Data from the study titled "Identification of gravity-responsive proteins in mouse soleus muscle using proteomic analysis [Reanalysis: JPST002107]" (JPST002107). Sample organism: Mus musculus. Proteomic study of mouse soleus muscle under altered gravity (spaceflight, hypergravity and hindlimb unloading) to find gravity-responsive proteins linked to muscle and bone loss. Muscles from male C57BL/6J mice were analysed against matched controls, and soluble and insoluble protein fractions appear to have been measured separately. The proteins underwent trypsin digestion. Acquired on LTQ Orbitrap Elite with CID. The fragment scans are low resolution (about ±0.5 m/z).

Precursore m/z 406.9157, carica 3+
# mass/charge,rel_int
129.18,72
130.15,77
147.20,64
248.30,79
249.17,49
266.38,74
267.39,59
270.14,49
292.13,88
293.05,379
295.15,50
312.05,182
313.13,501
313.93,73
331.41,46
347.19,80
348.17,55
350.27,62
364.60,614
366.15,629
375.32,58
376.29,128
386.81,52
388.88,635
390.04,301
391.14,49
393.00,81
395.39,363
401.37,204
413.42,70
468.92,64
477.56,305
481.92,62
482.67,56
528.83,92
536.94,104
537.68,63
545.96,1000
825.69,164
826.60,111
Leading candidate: KHKPPKVQEK
Confidence in the match: 99%
Other possibilities: -
Mods: none
Molecular formula: C55H95N17O14
Calculated mass: 1217.7244 Da
Matched intensity: 46%
Neutral mass: 1217.725 Da
Residues the ladder does not order: P4-E9
Ion assignments: y1 147.20, y7 825.69, y7++ 413.42, y8++ 477.56, y9++ 545.96, y1-H2O 129.18, y1-NH3 130.15, b3-H2O 376.29, a3 366.15, y6++ or y9+++ 364.60, b9++ or y9-H2O++ 536.94, y7 iso1 826.60